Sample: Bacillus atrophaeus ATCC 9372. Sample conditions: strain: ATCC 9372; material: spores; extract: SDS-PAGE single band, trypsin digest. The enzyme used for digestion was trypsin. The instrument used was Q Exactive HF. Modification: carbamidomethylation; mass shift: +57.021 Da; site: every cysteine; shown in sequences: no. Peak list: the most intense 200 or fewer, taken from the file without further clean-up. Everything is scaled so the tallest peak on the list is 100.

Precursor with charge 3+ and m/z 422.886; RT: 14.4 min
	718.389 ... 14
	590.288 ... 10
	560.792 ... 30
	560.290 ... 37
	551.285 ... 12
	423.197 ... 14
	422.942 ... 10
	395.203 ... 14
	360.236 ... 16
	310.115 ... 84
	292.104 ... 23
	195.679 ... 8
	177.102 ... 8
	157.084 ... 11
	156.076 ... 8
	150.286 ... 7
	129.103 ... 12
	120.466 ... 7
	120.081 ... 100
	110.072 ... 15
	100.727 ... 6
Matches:
- FGGTSVKDDKGR	90%
Mods: none; Explained intensity: 51%; Bond coverage: 4 of 11; Precursor neutral mass: 1265.636 Da
Peak assignments:
m/z 360.236: y3
m/z 590.288: y5
m/z 718.389: y6
m/z 560.290: y11^2
m/z 551.285: y11-H2O^2
m/z 177.102: a2
m/z 120.081: immonium F
m/z 560.792: y11^2 iso1